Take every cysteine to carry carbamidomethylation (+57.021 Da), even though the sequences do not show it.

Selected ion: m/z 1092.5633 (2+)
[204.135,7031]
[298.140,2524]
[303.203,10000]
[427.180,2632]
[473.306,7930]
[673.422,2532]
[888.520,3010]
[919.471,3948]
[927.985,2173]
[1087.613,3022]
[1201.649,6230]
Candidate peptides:
* DTLPAEENLNAQNTSIGIVGK (0.90)
Formula: C92H154N26O35
Precursor mass error: +2.3 ppm
Explained intensity: 100%
Measured neutral mass: 2183.112 Da
Assignments: y3 (303.203); y5 (473.306); y2 (204.135); y12 (1201.649); y18-NH3(2+) (919.471); y11 (1087.613); y9 (888.520); PAEE internal (427.180); y7 (673.422); PAE internal (298.140); y18(2+) (927.985)

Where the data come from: Sample from Caenorhabditis elegans. Conditions of this sample: material: whole animals, neuronal proteins labelled by TurboID; genotype: pan-neuronal pkc-1(A160E) gain of function; pan-neuronal TurboID; time: young adult; extract: streptavidin-enriched proteins, total peptides. The digesting enzyme was trypsin. The peptide ions were fragmented by HCD; the mass spectrometer was Q Exactive HF.